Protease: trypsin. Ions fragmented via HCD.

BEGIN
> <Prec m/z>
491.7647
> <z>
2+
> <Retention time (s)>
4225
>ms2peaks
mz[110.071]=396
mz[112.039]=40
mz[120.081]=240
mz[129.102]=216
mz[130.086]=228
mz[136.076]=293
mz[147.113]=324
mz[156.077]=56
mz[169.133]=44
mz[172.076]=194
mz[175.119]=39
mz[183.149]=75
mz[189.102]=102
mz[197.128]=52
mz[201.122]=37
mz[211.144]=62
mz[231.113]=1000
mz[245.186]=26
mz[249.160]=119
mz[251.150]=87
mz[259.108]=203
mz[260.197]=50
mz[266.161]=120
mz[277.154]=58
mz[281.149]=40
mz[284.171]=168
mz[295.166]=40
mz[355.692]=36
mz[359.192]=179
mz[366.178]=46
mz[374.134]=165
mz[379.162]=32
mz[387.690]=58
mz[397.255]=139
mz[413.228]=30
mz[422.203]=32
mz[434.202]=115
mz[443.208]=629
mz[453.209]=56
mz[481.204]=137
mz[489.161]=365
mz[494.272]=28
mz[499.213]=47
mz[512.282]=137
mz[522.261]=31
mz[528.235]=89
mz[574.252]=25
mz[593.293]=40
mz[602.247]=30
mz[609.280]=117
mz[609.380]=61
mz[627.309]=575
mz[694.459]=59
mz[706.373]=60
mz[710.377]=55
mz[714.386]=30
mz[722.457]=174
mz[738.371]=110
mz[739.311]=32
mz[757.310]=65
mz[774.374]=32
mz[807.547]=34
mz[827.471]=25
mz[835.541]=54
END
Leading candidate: LYIAYPDK, 0.99
Mods: none; Theoretical neutral mass: 981.5171 Da; Precursor mass error: -2.3 ppm; Share of listed intensity explained: 18%; Neutral mass: 981.515 Da
What each peak is: y1-H2O = 129.10, y1-NH3 = 130.09, immonium Y = 136.08, y1 = 147.11, a2 = 249.16, b2 = 277.15, y3 = 359.19, y5 = 593.29, y6 = 706.37